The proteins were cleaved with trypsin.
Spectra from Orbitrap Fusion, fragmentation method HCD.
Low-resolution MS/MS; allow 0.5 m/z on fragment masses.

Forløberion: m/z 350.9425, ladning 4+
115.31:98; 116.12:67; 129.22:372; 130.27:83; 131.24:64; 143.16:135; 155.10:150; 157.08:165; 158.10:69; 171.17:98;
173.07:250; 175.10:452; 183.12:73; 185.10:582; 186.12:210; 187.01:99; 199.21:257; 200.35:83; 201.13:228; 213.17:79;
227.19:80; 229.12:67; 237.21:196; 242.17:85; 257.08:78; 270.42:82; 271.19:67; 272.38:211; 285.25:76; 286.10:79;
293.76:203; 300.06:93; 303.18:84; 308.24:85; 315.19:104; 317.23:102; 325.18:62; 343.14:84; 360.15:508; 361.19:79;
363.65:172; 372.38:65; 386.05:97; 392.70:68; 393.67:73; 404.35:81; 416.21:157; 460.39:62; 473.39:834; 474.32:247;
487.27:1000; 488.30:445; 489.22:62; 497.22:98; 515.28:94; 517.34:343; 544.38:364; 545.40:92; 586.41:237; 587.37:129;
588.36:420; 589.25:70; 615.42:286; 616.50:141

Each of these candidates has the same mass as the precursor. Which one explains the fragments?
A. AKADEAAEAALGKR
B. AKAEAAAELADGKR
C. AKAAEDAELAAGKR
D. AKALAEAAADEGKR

Answer: A

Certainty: secure, 99%
Labelled peaks:
157.08 → y1-H2O+
175.10 → y1+
183.12 → b2-NH3+
237.21 → y4++
285.25 → y2-H2O+
293.76 → b6++
303.18 → y2+
308.24 → y6++
360.15 → y3+
361.19 → y3+ iso1
393.67 → b8++
473.39 → y4+
474.32 → y4+ iso1
497.22 → b5-H2O+
515.28 → b5+
544.38 → y5+
545.40 → y5+ iso1
615.42 → y6+
616.50 → y6+ iso1